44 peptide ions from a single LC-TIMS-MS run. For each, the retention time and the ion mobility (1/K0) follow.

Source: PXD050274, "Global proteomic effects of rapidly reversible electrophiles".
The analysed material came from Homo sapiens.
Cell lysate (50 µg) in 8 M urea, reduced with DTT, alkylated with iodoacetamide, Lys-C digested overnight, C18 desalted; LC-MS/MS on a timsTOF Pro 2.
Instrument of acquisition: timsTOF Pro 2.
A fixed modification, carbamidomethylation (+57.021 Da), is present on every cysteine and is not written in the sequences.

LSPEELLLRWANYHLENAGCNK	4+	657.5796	46.3	0.850
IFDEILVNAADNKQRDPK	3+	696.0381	31.2	0.926
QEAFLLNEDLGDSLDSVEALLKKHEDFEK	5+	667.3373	47.6	0.918
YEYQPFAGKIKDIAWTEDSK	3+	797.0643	34.5	0.991
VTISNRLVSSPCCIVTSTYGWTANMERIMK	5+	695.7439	34.1	0.904
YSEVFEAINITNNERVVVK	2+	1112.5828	37.0	1.267
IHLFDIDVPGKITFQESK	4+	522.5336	40.3	0.818
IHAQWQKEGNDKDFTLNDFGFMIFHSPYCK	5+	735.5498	41.3	0.977
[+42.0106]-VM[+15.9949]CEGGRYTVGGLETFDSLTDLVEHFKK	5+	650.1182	42.3	0.876
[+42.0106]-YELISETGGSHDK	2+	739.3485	30.1	1.009
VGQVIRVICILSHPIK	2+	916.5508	37.8	1.142
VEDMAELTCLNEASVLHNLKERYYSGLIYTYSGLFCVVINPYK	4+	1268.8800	52.8	1.090
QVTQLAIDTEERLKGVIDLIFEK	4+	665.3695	54.6	0.867
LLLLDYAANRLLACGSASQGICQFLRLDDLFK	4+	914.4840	56.3	1.082
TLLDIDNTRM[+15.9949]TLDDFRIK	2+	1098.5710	38.4	1.213
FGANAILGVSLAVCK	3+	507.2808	41.7	0.819
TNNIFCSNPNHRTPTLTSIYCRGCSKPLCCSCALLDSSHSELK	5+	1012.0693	32.0	1.120
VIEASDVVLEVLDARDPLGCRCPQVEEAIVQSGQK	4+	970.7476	45.8	0.963
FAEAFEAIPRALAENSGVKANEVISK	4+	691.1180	39.1	0.951
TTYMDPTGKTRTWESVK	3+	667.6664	25.6	0.903
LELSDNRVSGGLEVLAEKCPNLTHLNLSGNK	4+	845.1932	38.2	1.030
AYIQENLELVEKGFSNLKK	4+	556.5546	38.9	0.790
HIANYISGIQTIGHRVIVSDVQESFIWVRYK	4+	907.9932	43.9	1.087
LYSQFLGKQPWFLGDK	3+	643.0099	40.9	0.816
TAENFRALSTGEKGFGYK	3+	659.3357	27.0	0.903
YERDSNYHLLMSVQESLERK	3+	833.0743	33.6	1.022
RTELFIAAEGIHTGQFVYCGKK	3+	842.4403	32.5	1.059
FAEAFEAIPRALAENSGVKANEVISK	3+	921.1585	39.2	1.053
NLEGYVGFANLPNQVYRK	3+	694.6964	36.6	0.880
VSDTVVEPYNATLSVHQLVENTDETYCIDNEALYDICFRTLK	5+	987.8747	47.1	1.118
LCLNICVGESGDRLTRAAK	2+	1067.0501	30.4	1.196
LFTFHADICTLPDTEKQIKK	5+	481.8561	32.3	0.775
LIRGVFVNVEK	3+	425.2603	29.2	0.738
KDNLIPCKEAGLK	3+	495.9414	21.7	0.786
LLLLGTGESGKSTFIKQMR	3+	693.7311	52.9	0.929
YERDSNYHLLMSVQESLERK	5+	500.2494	33.7	0.782
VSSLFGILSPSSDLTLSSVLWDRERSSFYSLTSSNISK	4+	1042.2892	52.1	1.125
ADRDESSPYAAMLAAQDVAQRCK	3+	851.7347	32.3	1.080
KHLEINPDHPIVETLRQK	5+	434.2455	24.4	0.759
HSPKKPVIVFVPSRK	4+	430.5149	20.0	0.744
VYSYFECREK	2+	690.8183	23.8	0.970
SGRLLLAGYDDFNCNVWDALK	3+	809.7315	44.2	0.937
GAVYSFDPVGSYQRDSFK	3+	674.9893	33.6	0.828
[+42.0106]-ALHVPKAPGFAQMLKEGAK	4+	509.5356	34.9	0.824